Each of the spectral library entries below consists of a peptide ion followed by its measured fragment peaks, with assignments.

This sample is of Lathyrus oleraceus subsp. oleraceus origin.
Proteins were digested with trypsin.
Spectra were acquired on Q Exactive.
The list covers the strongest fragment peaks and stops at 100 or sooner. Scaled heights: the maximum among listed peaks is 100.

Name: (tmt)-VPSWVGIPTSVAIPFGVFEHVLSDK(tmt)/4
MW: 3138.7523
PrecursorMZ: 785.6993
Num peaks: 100
110.072 9 imm(H)
120.081 10 imm(F)
136.076 3
143.118 2 int. GI-CO
155.081 3
157.097 2 int. VG
157.134 2
159.092 9 imm(W)
159.113 2 int. SV-CO
171.076 3
171.113 9 int. GI
173.150 2
181.097 11 int. PT-H2O
185.092 2 int. PS
186.153 3
187.108 6 int. SV
199.108 9 int. PT
217.134 9 int. PF-CO
229.186 3
230.170 35 whole tag
237.135 3 int. HV
245.128 6 int. PF
248.181 2
250.119 7
253.249 33
255.251 30
257.260 15
258.145 11 int. SVA
259.267 9
267.109 3 int. EH
268.129 23 int. PTS-H2O
270.145 5
277.118 2 int. FE
280.129 3
286.140 8 int. PTS
298.140 3
301.243 20 a1
302.150 17 int. PFG
313.245 2
321.156 3
329.219 2
329.238 45 b1
339.166 3
339.203 5
341.181 2
350.205 3
357.212 5
359.193 2 int. TSVA
366.177 3 int. EHV
367.198 9
369.176 3
373.223 13
376.276 31 y1
385.208 9 int. PTSV
401.219 8 int. PFGV
410.240 4
414.177 4 int. FEH
417.272 2
420.225 3
433.298 2
438.235 9
456.245 11 int. PTSVA
464.280 2 y6²⁺
470.238 2 int. PSWV
485.329 2 a3
491.303 7 y2
499.264 3
509.251 2
513.246 3 int. VFEH
513.323 15 b3
520.294 3
541.333 2
548.287 3 int. PFGVF
578.334 22 y3
641.338 2
669.411 4
671.407 14 a4
677.330 4 int. PFGVFE
680.380 5 y10²⁺
691.419 38 y4
699.403 47 b4
770.477 2 a5
790.487 19 y5
798.472 17 b5
814.389 13
855.493 100 b6
885.460 4
913.458 5
927.546 14 y6
940.581 14 a7
968.576 32 b7
1026.539 4
1056.586 9 y7
1185.657 2 y8-H2O
1203.657 9 y8
1360.757 2
1445.221 2
1603.861 44 y12
1839.703 2
2470.550 3
Estimated confidence: secure

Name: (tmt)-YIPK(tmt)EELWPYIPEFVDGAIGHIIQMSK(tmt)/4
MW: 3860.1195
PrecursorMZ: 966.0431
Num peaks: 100
110.072 32 imm(H)
120.081 15 imm(F)
136.076 11 imm(Y)
157.134 3
167.091 10
169.134 3
173.150 5
175.119 4
183.150 3 int. IP-CO
188.160 3
195.088 10 int. GH
197.129 5
199.108 7 int. PE-CO
211.144 3 int. IP
223.155 6 int. HI-CO
226.119 2
227.102 21 int. PE
230.170 56 whole tag
233.129 17 int. PY-CO
244.093 3 int. DGA
244.129 3
251.150 5 int. HI
253.248 92
257.257 71
257.625 2
259.266 21
261.123 24 int. PY
301.242 3
308.171 18 int. IGH
313.244 4
317.175 9
346.224 3
365.239 5 a1
374.171 18 int. PEF
374.208 5 int. PYI
376.275 26 y1
386.259 3
390.714 3
393.233 26 b1
393.257 4
421.256 5 int. IGHI
445.243 3
463.308 22 y2
467.313 4
473.238 4 int. PEFV
478.325 3 a2
479.293 3
492.291 3 int. HIIQ
504.770 4
505.314 4
506.318 21 b2
529.318 4
551.256 3
557.349 5
569.229 3
588.268 8 int. PEFVD
594.348 24 y3
598.109 3
610.362 8
687.522 3
705.381 7 y4-NH3
713.400 5 int. PK(tmt)EE
722.409 25 y4
737.447 10
743.440 4
798.494 4
807.964 3 b9²⁺
808.470 9
826.489 6 int. PK(tmt)EEL
833.936 4
835.490 46 y5
853.498 4
864.591 4
875.505 13
877.402 3
905.489 4
932.048 5
948.575 25 y6
986.536 4
1012.565 6 int. PK(tmt)EELW
1023.496 6
1089.672 11 b5
1142.644 17 y8
1176.797 5
1190.718 23 a6
1218.715 68 b6
1252.053 4
1268.677 4
1303.802 19 a7
1331.794 67 b7
1335.759 5
1385.782 4
1489.884 55 a8
1517.886 100 b8
1777.991 68 b10
1795.815 5
1891.076 33 b11
2636.600 6
2872.869 6
3297.718 9
Estimated confidence: secure

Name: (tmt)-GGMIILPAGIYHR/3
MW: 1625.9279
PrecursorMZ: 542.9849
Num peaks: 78
110.072 12 imm(H)
112.087 1 imm(R-NH3)
120.081 2
136.077 3 imm(Y)
141.103 9 int. PA-CO
155.093 2
158.092 4 y1-NH3
169.098 6 int. PA
173.151 1
175.119 20 y1
180.089 1
226.118 11 int. PAG
230.170 13 whole tag
242.151 1 int. AGI
248.180 2
252.145 4
253.246 17
255.252 15
257.259 12
259.266 11
273.134 3 int. YH-CO
277.142 1
278.126 2
282.179 2 int. LPA
284.103 2
287.191 3 b1
295.151 9 y2-NH3
301.129 10 int. YH
301.244 1
311.207 10
312.177 5 y2
316.219 2 a2
317.203 2
319.140 1
329.239 2
339.202 7 int. LPAG
343.254 3
344.212 14 b2
376.274 3
387.256 1
399.255 2
415.283 3
430.286 4
442.322 4
443.281 10
447.258 26 a3
458.214 6 y3-NH3
474.276 3
475.253 84 b3
499.345 1
502.265 2 int. PAGIY
514.277 2
514.356 3
560.342 34 a4
585.318 1
587.337 3
588.337 100 b4
611.327 1
628.318 3 y5-NH3
639.323 4 int. PAGIYH
645.346 19 y5
656.350 2
657.431 1
673.427 9 a5
699.353 3 y6-NH3
700.425 1
701.421 38 b5
716.383 24 y6
753.400 3
795.421 2
796.410 6 y7-NH3
803.574 2
813.435 50 y7
814.505 3 b6
829.411 2
864.577 1
926.517 3 y8
1083.690 2
Estimated confidence: secure

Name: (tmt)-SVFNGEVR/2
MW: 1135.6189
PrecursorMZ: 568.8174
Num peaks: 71
110.072 3
111.063 2
112.087 4 imm(R-NH3)
115.087 3
116.071 7
120.081 26 imm(F)
137.050 3
142.097 12
151.784 3
157.108 4 y1-H2O
158.092 16 y1-NH3
162.426 3
162.433 3
172.072 6
173.150 5
175.119 66 y1
176.159 5
177.697 3
186.153 7
187.071 4
188.160 7
208.548 3
209.433 3
211.590 3
215.139 3
230.170 57 whole tag
238.130 4
253.244 95
254.537 4
255.259 98
257.160 23 y2-NH3
257.265 100
259.264 90
262.119 4
264.753 4
274.187 94 y2
289.207 14 a1
299.821 4
301.114 7 int. NGE
313.930 4
317.202 36 b1
319.140 8 int. FNG
349.305 6
353.070 5
365.954 5
388.275 15 a2
403.162 11
406.775 6
416.270 49 b2
431.156 9
431.290 5
444.567 6
460.252 11 y4
535.345 12 a3
563.339 27 b3
574.294 12 y5
668.369 6
669.429 6
677.384 30 b4
680.235 7
706.408 7 a5
721.366 21 y6
734.402 45 b5
835.451 26 a6
863.444 46 b6
907.467 13
979.498 64
981.509 56
983.506 9
1132.048 9
1136.629 81 prec
Estimated confidence: secure

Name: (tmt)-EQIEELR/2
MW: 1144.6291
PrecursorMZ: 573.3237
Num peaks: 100
112.087 10 imm(R-NH3)
115.087 7
116.071 12
132.070 2
156.113 13
157.109 2 y1-H2O
158.092 30 y1-NH3
172.061 2
173.150 3
175.119 90 y1
176.160 2
186.153 4
188.160 7
196.144 3
197.129 10
201.087 3
214.155 5 int. QI-CO
215.139 8
224.140 2
225.123 6
228.171 3
229.155 2
230.170 49 whole tag
240.098 4
241.082 8 int. EE-H2O
242.150 4 int. QI
244.139 4
248.180 2
253.166 5
253.251 91
255.259 100
257.258 94
258.108 5
259.093 9 int. EE
259.264 93
271.176 24 y2-NH3
288.203 96 y2
308.161 2
326.170 2
329.146 3
331.147 2
331.218 27 a1
336.155 2
349.305 2
353.182 4 int. QIE-H2O
354.165 6 int. IEE-H2O
359.212 43 b1
371.193 4 int. QIE
372.177 8 int. IEE
376.239 6
382.209 3
399.235 3 y3-H2O
400.219 3 y3-NH3
409.181 2
415.232 2
417.245 23 y3
459.277 14 a2
474.374 2
482.225 5
483.209 2
485.260 7 int. IEEL
487.272 100 b2
500.236 3 int. QIEE
511.252 3
523.043 2
529.263 4 y4-NH3
546.288 9 y4
555.333 3
564.317 3 prec-H2O²⁺
595.309 2
600.355 55 b3
659.280 6
659.372 12 y5
663.302 6
665.297 8
701.403 20 a4
729.398 82 b4
729.459 3
769.421 6 y6-H2O
770.406 9 y6-NH3
787.432 21 y6
830.444 24 a5
840.431 2 b5-H2O
858.441 60 b5
874.100 2
916.474 11
970.488 3
971.499 7
972.490 5
973.494 11
987.511 23
988.511 79
990.520 28
1003.651 3
1036.683 3
1053.815 3
1073.409 3
1145.636 84 prec
1156.114 4
1176.851 3
Estimated confidence: secure

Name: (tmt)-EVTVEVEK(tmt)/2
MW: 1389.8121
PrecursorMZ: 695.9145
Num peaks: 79
110.071 2
173.150 5
175.119 3
175.156 2
183.113 1
186.153 4
188.160 5
201.123 4
229.119 3
229.167 2
230.170 61 whole tag
248.181 2
253.247 100
255.255 95
257.261 72
259.267 58
273.213 2
301.207 1
309.243 2
330.166 3 int. TVE
330.184 1
331.218 20 a1
341.223 2
345.196 3
345.248 3
351.312 3
358.209 1 y4-H2O²⁺
359.213 46 b1
376.276 27 y1
429.235 2 int. VTVE
430.286 12 a2
443.306 2
458.281 23 b2
469.297 1
473.329 5
487.307 2 y2-H2O
505.319 15 y2
515.302 7
515.339 2
517.320 2
531.261 5
531.336 2 a3
541.318 7 b3-H2O
547.413 1
558.329 1
559.329 28 b3
586.379 2 y3-H2O
604.387 15 y3
612.394 1
614.371 2
630.403 5 a4
632.311 2
640.386 4 b4-H2O
658.397 17 b4
660.305 8
673.898 1
715.419 3 y4-H2O
733.429 14 y4
746.393 1
759.444 5 a5
773.389 3
786.445 1
787.440 39 b5
804.454 1
832.498 6 y5
873.461 3
886.507 7 b6
933.545 12 y6
1015.554 8 b7
1032.611 7 y7
1033.557 1
1161.647 2
1176.773 2
1232.688 4
1233.699 12
1235.705 20
1372.808 5
1390.820 50 prec
1400.505 2
Estimated confidence: secure